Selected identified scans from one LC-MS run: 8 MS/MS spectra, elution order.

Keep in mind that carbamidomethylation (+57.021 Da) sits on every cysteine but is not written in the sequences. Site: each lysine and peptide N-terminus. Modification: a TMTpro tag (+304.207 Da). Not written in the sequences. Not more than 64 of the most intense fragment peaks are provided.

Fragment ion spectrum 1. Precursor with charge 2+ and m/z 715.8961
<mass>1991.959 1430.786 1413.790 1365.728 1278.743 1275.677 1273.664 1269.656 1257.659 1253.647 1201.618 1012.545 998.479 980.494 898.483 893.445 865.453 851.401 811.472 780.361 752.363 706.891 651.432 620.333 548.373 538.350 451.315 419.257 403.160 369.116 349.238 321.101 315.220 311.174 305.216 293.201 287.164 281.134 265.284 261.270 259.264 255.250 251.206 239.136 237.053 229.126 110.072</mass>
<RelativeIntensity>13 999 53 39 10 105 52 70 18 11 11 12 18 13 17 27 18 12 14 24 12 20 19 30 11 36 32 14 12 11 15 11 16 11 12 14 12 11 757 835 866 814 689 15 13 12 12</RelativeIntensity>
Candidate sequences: {"NNSCLSK": "90%"}
Labelled peaks: intact tag 305.216, b_1 419.257, y_1 451.315, y_2 538.350, b_3 620.333, y_3 651.432, parent-H2O 2+ 706.891, a_4 752.363, b_4 780.361, y_4 811.472, a_5 865.453, b_5 893.445, y_5 898.483, b_6 980.494, y_6 1012.545, parent 1430.786

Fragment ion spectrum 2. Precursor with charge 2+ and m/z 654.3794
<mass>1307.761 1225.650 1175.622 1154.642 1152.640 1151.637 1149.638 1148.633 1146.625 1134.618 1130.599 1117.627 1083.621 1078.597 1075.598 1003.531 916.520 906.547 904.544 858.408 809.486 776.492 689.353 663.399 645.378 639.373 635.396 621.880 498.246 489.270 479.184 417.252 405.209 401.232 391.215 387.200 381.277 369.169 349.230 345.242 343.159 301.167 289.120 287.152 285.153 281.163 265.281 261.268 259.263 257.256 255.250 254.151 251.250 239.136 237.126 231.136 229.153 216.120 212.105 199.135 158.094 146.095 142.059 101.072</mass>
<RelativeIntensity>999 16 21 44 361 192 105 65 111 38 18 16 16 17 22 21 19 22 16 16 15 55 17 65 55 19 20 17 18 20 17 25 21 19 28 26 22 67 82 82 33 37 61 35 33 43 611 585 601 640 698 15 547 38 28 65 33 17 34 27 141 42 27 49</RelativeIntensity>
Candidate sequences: {"SLGTIQQTR": "90%"}
Labelled peaks: Imm-Q 101.072, y_1-NH3 158.094, y_3-NH3 387.200, y_5 645.378, b_4 663.399, b_5 776.492, b_6 904.544, y_8 916.520, parent 1307.761

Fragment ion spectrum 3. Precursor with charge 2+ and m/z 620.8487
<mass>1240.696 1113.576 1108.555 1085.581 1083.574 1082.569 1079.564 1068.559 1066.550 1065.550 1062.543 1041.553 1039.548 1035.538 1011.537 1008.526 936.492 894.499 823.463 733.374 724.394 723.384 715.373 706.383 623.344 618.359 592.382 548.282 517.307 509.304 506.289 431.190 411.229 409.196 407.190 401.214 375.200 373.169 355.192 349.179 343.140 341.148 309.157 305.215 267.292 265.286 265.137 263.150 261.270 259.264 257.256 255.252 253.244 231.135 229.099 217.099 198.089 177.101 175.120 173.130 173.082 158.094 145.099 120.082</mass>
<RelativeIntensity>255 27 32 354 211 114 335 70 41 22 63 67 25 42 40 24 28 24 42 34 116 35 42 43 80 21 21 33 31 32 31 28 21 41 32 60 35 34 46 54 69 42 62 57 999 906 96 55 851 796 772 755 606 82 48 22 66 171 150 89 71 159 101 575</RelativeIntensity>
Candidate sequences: {"GFNTVATAR": "90%"}
Labelled peaks: Imm-F 120.082, y_1-NH3 158.094, y_1 175.120, intact tag 305.215, y_4-NH3 401.214, b_2 509.304, y_5 517.307, y_6 618.359, b_3 623.344, b_4-H2O 706.383, y_7-NH3 715.373, b_4 724.394, b_5 823.463, b_6 894.499, parent 1240.696

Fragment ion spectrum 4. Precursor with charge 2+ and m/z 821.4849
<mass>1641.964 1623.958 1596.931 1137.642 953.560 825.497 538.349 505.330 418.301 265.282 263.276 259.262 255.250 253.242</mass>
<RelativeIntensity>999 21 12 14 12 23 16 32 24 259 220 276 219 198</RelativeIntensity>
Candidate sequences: {"LSPSQSTVSK": "90%"}
Labelled peaks: b_1 418.301, b_2 505.330, y_2 538.349, y_5 825.497, y_6 953.560, y_8 1137.642, parent 1641.964

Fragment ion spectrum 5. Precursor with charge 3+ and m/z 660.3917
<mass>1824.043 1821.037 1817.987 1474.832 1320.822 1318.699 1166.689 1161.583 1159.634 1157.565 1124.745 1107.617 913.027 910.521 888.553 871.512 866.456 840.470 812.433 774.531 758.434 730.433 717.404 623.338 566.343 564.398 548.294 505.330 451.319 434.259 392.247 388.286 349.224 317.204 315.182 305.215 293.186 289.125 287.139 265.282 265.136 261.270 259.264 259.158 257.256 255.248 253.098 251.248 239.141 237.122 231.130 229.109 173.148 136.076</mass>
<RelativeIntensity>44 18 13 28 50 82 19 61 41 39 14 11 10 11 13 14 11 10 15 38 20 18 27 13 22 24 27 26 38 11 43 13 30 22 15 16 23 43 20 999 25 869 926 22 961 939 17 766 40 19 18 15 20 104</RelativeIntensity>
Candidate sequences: {"SLPDTYKDK": "90%"}
Labelled peaks: Imm-Y 136.076, intact tag 305.215, b_1 392.247, y_1 451.319, b_2 505.330, y_2 566.343, b_4 717.404, y_7 1474.832

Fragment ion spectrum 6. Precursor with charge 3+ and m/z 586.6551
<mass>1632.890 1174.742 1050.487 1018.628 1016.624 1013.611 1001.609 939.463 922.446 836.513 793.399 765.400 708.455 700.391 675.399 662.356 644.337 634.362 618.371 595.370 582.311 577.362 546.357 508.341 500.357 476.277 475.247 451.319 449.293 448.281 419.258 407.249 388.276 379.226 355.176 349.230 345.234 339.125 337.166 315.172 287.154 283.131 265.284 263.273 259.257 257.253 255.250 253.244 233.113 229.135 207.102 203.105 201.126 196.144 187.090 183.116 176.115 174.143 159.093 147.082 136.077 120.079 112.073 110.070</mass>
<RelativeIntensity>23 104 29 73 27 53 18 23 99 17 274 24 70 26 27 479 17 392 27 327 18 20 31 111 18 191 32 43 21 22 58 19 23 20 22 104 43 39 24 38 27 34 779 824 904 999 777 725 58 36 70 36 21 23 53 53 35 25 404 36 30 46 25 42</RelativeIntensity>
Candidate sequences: {"NGWMEQISGK": "99%"}
Labelled peaks: Imm-W 159.093, b_1 419.258, a_2 448.281, y_1 451.319, b_2 476.277, y_2 508.341, y_3-H2O 577.362, y_3 595.370, a_3 634.362, b_3-H2O 644.337, b_3 662.356, y_4 708.455, a_4 765.400, b_4 793.399, y_5 836.513, b_5 922.446, b_6 1050.487

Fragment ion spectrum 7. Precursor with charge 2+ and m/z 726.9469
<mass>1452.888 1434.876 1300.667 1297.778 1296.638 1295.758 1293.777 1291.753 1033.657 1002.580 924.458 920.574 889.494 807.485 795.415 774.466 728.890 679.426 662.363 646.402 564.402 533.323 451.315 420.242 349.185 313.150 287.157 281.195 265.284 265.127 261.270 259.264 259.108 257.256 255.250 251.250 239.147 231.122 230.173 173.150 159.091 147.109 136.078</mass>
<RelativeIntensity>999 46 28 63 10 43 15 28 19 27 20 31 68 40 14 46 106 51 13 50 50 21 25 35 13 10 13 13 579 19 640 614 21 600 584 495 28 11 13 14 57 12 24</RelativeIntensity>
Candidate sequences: {"DLLQDLK": "85%"}
Labelled peaks: b_1 420.242, y_1 451.315, b_2 533.323, y_2 564.402, b_3 646.402, y_3 679.426, b_4 774.466, y_4 807.485, b_5 889.494, y_5 920.574, b_6 1002.580, y_6 1033.657, parent 1452.888

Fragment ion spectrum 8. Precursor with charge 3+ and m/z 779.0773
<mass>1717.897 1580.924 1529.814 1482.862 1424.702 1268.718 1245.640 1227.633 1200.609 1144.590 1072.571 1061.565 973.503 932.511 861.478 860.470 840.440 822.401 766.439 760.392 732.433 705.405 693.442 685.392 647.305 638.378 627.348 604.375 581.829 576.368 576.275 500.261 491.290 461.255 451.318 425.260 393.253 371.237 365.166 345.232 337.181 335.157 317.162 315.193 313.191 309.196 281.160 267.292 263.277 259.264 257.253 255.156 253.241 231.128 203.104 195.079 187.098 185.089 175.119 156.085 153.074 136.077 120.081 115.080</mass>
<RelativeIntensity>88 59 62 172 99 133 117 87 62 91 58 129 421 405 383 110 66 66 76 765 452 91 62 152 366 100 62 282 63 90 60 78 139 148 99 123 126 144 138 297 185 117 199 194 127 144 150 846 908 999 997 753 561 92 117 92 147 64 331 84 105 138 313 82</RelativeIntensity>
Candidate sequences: {"WLQEAETTVNVLADASQR": "99%"}
Labelled peaks: y_1 175.119, y_3-NH3 2+ 187.098, y_4 2+ 231.128, b_1 491.290, y_5 576.275, b_2 604.375, y_6 647.305, b_3 732.433, y_7 760.392, b_4 861.478, b_5 932.511, y_9 973.503, b_6 1061.565, y_10 1072.571, b_7-H2O 1144.590, b_8-H2O 1245.640

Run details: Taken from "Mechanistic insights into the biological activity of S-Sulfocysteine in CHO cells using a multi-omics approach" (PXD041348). Organism of origin: Cricetulus griseus. Experimental condition: run type: fraction series; strain: CHO-K1 GS; material: cells; extract: tryptic peptides, high pH reversed-phase fraction; fraction: fraction 3. For digestion, trypsin was used. Spectra were acquired on timsTOF Pro.